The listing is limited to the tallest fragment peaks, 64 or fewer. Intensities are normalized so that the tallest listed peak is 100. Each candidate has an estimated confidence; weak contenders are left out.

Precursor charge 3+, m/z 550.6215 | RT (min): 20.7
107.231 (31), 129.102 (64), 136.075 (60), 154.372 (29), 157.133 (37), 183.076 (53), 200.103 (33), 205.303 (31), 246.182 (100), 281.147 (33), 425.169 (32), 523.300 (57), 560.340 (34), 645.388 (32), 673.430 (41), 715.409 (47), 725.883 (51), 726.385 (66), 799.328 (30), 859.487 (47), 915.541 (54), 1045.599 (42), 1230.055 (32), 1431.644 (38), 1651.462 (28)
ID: AQGNYASVDAIAKDVK
How sure: 0.90
PTMs: none
Molecular formula: C71H116N20O25
Monoisotopic mass: 1648.8420 Da
Bonds covered: 6 of 15
Order not fixed by the main ion series: A1-Q2, G3-A6, S7-V8, D9-A10, A12-D14, V15-K16
Labelled peaks:
107.231 31 unknown
129.102 64 y1-18
136.075 60 imm. Y
154.372 29 unknown
157.133 37 unknown
183.076 53 b2-17
200.103 33 b2
205.303 31 unknown
246.182 100 y2
281.147 33 unknown
425.169 32 unknown
523.300 57 y10^2+
560.340 34 y5
645.388 32 unknown
673.430 41 y6
715.409 47 unknown
725.883 51 y14^2+
726.385 66 y14^2+ isotope
799.328 30 unknown
859.487 47 y8
915.541 54 unknown
1045.599 42 y10
1230.055 32 unknown
1431.644 38 unknown
1651.462 28 unknown

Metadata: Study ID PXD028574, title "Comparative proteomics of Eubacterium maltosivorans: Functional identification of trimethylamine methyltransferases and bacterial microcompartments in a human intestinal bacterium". Origin (species): Eubacterium maltosivorans. The sample: material: cells; medium: basal medium with 2.5 g/L peptone and 2.5 g/L yeast extract; time: late exponential phase. Proteins were cut into peptides with trypsin. Spectra were acquired by HCD fragmentation; the instrument was Orbitrap Exploris 480.